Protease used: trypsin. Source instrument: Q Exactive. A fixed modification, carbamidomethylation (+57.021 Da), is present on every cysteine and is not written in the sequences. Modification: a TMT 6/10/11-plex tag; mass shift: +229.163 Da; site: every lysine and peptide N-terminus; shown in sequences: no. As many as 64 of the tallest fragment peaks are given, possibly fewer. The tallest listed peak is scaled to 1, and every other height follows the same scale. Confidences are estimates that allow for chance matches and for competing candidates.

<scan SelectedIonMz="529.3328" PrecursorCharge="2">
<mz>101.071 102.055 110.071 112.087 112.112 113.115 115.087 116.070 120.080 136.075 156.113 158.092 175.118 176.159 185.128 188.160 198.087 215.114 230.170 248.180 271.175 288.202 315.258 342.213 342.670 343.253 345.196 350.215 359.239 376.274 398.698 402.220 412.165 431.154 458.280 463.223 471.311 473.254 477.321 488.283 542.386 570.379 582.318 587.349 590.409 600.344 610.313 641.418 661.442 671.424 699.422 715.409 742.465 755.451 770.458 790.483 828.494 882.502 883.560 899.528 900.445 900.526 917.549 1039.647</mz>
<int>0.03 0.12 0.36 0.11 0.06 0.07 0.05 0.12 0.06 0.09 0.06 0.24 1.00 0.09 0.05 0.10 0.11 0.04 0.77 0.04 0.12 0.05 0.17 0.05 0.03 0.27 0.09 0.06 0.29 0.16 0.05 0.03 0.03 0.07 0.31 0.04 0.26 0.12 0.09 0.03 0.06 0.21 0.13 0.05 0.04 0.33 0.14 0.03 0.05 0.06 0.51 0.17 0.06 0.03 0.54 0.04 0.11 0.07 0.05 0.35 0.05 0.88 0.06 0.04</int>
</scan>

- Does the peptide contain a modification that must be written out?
  Nope.

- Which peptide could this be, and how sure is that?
  LQVEAIR
Conf.: confident, 99%
Also possible: none

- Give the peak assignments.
    101.071 imm. Q
  102.055 imm. E
  112.087 imm. R-NH3
  158.092 y1-NH3
  175.118 y1
  185.128 AI internal
  230.170 intact tag
  271.175 y2-NH3
  288.202 y2
  315.258 a1
  342.213 y3-NH3
  343.253 b1
  359.239 y3
  471.311 b2
  488.283 y4
  542.386 a3
  570.379 b3
  587.349 y5
  671.424 a4
  699.422 b4
  715.409 y6
  742.465 a5
  770.458 b5

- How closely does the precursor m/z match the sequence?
  Calc. m/z 529.3320, error +1.5 ppm.

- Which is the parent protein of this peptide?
  E3 ubiquitin-protein ligase HECTD3 (NEMVEDRAFT_v1g100379, A7S172), residues 546 to 552.